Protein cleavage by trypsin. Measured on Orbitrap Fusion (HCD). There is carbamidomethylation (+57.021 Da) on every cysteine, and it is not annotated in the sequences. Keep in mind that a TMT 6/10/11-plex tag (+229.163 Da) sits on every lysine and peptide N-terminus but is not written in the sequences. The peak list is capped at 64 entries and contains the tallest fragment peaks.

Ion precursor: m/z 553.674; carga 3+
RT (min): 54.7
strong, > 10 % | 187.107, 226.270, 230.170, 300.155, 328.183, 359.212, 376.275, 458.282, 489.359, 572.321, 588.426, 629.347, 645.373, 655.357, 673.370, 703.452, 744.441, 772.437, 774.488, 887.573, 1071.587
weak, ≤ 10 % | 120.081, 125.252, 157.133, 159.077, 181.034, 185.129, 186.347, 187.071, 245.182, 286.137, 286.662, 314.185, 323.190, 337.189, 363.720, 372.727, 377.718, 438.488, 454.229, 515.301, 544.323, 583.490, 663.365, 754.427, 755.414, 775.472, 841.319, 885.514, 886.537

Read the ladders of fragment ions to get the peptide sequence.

Precursor neutral mass is 1658.000 Da (m/z 553.674, charge state 3+).

y-ion series, C-terminus onward, starting at 19.018 (water plus a proton):
y1 376.275: +357.257 = K(+229.16)
y2 489.359: +113.084 = L/I
y3 588.426: +99.067 = V
y4 703.452: +115.026 = D
y5 774.488: +71.036 = A
y6 887.573: +113.085 = L/I
Last y ion to MH+: 771.43 = residues left unassigned

b ladder, starting at 1.007 for a proton, read from the N-terminus:
b1 359.212: +358.205 = E with the terminal +229.16
b2 458.282: +99.070 = V
b3 572.321: +114.039 = N
b4 673.370: +101.049 = T
b5 772.437: +99.067 = V
b6 885.514: +113.077 = L/I
b ion 1071.587: +186.073 = possibly W, or A + D, or E + G (order not shown)
MH+ - H2O - last b ion: 569.41 = residues left unassigned

The match is the peptide EVNTVLADVIK. Its calculated mass is 1658.002 Da. The masses do not tell L from I, so that choice is not read from the ladders.

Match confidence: confident, 99%
Assigned peaks: 157.13 [internal-LA-CO], 159.08 [internal-AD-CO], 185.13 [internal-LA], 187.07 [internal-AD], 230.17 [cleaved tag], 245.18 [y2^2+], 286.14 [internal-ADV], 300.16 [internal-LAD], 328.18 [internal-DVI], 359.21 [b1], 376.28 [y1], 458.28 [b2], 489.36 [y2], 544.32 [a3], 572.32 [b3], 588.43 [y3], 645.37 [a4], 655.36 [b4-H2O], 673.37 [b4], 703.45 [y4], 744.44 [a5], 754.43 [b5-H2O], 755.41 [b5-NH3], 772.44 [b5], 774.49 [y5], 885.51 [b6], 887.57 [y6], 1071.59 [b8]